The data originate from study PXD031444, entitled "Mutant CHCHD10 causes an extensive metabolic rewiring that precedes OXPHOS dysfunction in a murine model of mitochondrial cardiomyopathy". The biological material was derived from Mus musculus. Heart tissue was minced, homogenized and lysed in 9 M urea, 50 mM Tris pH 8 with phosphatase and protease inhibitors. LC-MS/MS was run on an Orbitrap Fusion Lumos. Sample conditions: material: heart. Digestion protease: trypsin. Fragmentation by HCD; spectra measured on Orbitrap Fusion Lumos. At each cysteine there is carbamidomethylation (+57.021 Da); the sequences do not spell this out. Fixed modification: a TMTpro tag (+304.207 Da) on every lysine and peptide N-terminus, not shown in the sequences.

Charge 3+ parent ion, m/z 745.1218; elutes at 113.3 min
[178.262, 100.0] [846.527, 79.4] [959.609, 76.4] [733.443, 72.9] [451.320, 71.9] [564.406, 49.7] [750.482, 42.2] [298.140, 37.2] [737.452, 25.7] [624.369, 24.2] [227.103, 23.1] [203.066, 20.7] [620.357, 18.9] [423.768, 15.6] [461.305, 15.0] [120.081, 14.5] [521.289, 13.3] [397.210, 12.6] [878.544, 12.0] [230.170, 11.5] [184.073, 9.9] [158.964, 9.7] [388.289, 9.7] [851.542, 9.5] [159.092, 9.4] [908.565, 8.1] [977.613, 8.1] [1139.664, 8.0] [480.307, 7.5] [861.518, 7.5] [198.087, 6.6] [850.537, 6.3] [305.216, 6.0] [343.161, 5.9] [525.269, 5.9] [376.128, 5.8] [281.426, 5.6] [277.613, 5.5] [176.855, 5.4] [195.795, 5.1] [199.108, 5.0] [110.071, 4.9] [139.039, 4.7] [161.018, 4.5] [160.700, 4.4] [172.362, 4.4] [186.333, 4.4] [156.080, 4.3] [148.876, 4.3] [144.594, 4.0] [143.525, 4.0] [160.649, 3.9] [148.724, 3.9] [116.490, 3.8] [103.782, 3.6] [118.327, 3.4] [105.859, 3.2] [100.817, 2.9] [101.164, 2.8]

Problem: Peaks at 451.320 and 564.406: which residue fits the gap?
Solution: Observed difference: 113.086. Matching residue: leucine or isoleucine (L/I). Residue mass: 113.084.

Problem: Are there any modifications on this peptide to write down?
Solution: No modifications to list.

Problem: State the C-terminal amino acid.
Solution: Lysine, symbol K.

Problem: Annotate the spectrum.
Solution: 451.32 y1, 564.41 y2, 750.48 y3, 878.54 y4, 977.61 y5, 521.29 b2, 620.36 b3, 733.44 b4, 846.53 b5, 959.61 b6, 861.52 y4-17, 199.11 internal PE-28, 227.10 internal PE, 298.14 internal PEA, 397.21 internal PEAV, 525.27 internal PEAVQ, 159.09 Imm-W, 305.22 intact tag

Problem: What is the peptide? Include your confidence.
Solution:
* TDVLILPEAVQWIK	confident

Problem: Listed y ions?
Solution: y1, y2, y3, y4 and y5.

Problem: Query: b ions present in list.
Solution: b2, b3, b4, b5 and b6.

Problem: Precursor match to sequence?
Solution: Theoretical m/z = 745.1199, thus error = +2.5 ppm.

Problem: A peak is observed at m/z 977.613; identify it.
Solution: The peak at m/z 977.613 belongs to y5, i.e. the last 5 residues (VQWIK), charge 1+.